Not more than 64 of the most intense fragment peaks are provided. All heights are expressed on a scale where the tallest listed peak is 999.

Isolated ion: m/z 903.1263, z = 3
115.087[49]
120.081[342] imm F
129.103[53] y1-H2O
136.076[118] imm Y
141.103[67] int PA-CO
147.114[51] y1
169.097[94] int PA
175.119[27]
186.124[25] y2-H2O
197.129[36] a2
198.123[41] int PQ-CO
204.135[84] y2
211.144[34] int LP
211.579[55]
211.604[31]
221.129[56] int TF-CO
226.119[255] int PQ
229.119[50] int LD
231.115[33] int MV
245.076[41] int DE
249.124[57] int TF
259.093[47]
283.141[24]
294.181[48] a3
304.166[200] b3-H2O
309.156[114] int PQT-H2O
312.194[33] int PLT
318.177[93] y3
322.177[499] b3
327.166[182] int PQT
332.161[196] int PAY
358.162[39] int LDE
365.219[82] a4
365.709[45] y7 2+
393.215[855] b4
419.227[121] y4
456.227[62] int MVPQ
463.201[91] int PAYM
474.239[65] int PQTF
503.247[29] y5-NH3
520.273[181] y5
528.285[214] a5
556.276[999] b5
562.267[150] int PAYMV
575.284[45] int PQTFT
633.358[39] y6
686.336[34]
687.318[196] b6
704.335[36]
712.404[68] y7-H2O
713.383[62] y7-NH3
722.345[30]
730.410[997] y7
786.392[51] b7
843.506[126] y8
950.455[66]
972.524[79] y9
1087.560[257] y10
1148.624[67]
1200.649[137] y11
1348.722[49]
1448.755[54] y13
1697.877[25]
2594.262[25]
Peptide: [Gln->pyro-Glu]-QLPAYMVPQTFTFLDELPLTTNGK [toss-up]; or [Gln->pyro-Glu]-QLPAYMVPQTFTFLDEIPLTTNGK [toss-up]
The I/L forms fit the peaks equally well.
Observed mass: 2706.357 Da

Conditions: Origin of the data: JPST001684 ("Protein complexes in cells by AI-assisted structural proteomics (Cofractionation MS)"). Source species: Bacillus subtilis subsp. subtilis str. 168. Sample details: strain: 168. The proteins were cleaved with trypsin. What were the spectra measured on? Q Exactive.